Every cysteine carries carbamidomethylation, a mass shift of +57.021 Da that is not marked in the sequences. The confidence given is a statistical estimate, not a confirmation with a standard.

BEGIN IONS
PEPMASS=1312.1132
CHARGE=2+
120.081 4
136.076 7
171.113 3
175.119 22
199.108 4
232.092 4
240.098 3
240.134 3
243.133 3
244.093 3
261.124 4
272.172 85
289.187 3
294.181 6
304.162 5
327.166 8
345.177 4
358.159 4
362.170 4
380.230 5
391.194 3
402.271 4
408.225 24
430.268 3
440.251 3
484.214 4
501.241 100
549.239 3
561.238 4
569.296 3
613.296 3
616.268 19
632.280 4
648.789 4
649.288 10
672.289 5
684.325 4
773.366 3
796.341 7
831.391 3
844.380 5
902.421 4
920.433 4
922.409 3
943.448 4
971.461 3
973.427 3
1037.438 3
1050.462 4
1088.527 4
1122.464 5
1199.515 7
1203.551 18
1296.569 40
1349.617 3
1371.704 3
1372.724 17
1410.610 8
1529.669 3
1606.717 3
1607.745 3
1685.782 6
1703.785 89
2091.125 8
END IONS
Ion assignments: 120.08 Imm-F, 175.12 y1, 232.09 b3, 243.13 LE internal, 294.18 PPV internal, 327.17 b4-H2O, 345.18 b4, 358.16 LED internal, 408.23 PPVN internal, 440.25 b5-H2O, 484.21 y4-NH3, 501.24 y4, 569.30 b6-H2O, 616.27 y5, 684.33 b7-H2O, 831.39 b8-H2O, 844.38 y7, 902.42 b9-H2O, 920.43 b9, 973.43 y8, 1199.52 y10, 1296.57 y11, 1410.61 y12, 1685.78 y15-H2O, 1703.79 y15
Top hit: SGSLLEDFAPPVNPPEEIDDPNDR
ID confidence: 0.99
Alternative assignments: none in contention
PTMs: none | Mass error: +1.3 ppm | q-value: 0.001 | Stretches of unproven order: S1-S3, L5-A9, P10-V12, P15-E16, I18-D19, P21-D23

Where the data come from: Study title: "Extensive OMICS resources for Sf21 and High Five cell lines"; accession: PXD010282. The study covers Spodoptera frugiperda and Trichoplusia ni. Recorded for this sample: strain: Sf21; material: cells; extract: tryptic peptides, high pH reversed-phase prefractionated; method: MaxQuant Andromeda peak list, HCD FTMS. The sample was digested using trypsin. Fragment m/z values are singly charged equivalents where a charge could be assigned, and as recorded otherwise.